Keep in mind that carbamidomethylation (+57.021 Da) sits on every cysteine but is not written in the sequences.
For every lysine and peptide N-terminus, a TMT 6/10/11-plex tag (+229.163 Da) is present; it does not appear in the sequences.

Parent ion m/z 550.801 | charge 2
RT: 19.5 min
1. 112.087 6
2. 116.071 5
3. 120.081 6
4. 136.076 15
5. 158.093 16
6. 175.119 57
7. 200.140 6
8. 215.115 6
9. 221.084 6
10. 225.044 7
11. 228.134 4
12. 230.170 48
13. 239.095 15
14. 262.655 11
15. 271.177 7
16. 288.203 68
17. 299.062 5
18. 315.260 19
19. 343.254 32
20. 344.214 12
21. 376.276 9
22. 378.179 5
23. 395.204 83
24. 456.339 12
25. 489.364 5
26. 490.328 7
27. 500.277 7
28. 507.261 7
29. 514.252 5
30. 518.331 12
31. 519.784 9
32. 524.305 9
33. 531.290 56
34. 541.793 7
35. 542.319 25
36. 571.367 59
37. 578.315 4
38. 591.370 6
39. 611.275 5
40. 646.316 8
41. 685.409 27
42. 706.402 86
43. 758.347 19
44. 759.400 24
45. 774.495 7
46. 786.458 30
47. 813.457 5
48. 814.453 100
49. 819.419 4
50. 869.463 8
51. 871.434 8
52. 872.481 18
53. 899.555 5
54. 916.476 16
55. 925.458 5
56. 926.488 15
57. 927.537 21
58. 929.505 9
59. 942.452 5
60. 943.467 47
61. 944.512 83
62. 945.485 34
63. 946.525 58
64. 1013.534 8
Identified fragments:
mz,ion
112.087,immonium R-NH3
120.081,immonium F
136.076,immonium Y
158.093,y(1)-NH3
175.119,y(1)
215.115,y(2)-NH3
230.170,cleaved tag
315.260,a(1)
343.254,b(1)
378.179,y(3)-NH3
395.204,y(3)
490.328,b(2)
541.793,parent-H2O 2+
591.370,b(3)
611.275,y(5)
706.402,b(4)
758.347,y(6)
869.463,b(5)
926.488,b(6)
Ranked matches:
#1 IFTDYGR [high, 99%]
PTMs: only the fixed ones | Formula: C48[13C]4H78N11[15N]O14 | Precursor neutral mass: 1099.587 Da | Order not fixed by the main ion series: none

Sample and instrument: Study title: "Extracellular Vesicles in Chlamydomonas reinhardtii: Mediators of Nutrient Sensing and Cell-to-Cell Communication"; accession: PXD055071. Sampled organism(s): Chlamydomonas reinhardtii. Conditions of this sample: material: extracellular vesicles from culture medium. The sample was digested using trypsin. Fragmentation: HCD; instrument: Orbitrap Fusion.